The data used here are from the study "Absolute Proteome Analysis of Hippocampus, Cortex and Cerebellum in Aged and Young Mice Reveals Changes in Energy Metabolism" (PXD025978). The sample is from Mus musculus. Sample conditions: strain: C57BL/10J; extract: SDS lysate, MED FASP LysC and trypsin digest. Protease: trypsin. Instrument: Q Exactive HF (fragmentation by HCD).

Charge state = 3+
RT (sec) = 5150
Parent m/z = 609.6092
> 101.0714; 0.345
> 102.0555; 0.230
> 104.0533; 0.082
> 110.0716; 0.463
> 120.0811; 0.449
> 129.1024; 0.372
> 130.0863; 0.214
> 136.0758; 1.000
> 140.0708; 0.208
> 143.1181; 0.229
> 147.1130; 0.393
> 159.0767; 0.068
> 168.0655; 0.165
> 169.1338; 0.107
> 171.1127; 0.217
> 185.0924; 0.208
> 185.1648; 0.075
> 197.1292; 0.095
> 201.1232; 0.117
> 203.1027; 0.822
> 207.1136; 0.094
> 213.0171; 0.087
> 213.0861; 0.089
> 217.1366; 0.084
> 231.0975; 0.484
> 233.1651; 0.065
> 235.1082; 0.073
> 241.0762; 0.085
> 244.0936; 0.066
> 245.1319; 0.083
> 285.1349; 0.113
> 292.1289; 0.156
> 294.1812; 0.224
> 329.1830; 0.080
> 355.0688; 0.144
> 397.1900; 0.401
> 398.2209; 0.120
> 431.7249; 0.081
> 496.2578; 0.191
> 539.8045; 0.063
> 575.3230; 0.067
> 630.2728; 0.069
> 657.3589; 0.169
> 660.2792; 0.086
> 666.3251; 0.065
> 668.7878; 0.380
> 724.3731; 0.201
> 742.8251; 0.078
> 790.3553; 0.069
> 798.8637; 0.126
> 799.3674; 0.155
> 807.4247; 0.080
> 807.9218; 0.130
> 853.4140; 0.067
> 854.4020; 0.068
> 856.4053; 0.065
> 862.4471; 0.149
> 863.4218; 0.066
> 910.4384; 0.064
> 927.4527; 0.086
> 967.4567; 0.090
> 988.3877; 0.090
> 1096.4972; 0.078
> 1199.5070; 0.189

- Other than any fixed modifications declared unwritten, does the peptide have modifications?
  No, nothing to report.

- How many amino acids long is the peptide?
  Number of residues: 15.

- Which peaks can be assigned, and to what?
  {"y1": 147.1130, "y2": 294.1812, "y3": 397.1900, "y4": 496.2578, "y6": 724.3731, "y7": 853.4140, "y8": 967.4567, "y9": 1096.4972, "y10": 1199.5070, "y11^2": 668.7878, "y13^2": 798.8637, "b2": 231.0975, "y1-H2O": 129.1024, "y1-NH3": 130.0863, "y11-NH3^2": 660.2792, "y13-NH3^2": 790.3553, "b2-H2O": 213.0861, "a2": 203.1027, "HC internal": 241.0762, "EN internal": 244.0936, "FH internal": 285.1349, "LFH internal": 398.2209, "E immonium": 102.0555, "H immonium": 110.0716, "F immonium": 120.0811, "y13^2 isotope": 799.3674}

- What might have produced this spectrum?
  TELFHCENEDLVCFK
Confidence: confident, 99%
Other contenders: -

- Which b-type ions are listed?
  b2.

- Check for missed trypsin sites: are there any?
  No site was missed.